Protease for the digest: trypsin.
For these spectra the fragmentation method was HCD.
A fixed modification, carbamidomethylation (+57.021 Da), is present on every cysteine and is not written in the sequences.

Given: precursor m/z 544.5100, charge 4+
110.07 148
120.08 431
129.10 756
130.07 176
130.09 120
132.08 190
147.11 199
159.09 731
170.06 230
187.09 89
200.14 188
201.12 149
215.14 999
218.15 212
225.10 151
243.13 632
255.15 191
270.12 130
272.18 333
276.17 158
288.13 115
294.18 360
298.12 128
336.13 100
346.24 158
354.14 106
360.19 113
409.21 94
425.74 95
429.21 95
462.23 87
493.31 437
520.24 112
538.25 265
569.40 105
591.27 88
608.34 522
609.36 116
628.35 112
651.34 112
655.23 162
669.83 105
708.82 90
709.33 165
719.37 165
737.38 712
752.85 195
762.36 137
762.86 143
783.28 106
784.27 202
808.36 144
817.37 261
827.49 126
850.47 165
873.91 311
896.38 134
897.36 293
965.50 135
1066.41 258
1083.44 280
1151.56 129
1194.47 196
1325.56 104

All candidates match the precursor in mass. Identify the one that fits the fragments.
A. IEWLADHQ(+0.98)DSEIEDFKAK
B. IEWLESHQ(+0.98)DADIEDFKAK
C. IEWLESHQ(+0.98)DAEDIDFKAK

B - IEWLESHQ(+0.98)DADIEDFKAK.

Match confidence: 0.99
Identified fragments: 110.07: imm H; 120.08: imm F; 129.10: y1-H2O; 130.09: y1-NH3; 147.11: y1; 159.09: imm W; 200.14: y2-H2O; 201.12: y2-NH3; 215.14: a2; 218.15: y2; 225.10: SH internal; 243.13: b2; 276.17: FK internal; 336.13: ESH-H2O internal; 346.24: y3; 354.14: ESH internal; 360.19: y6-H2O++; 425.74: y7++; 429.21: b3; 462.23: DFKA internal; 493.31: y4; 520.24: EDFK internal; 608.34: y5; 709.33: y12++; 719.37: y6-H2O; 737.38: y6; 752.85: y13++; 808.36: y14-H2O++; 817.37: y14++; 850.47: y7; 873.91: y15++; 965.50: y8; 1151.56: y10; 1325.56: b11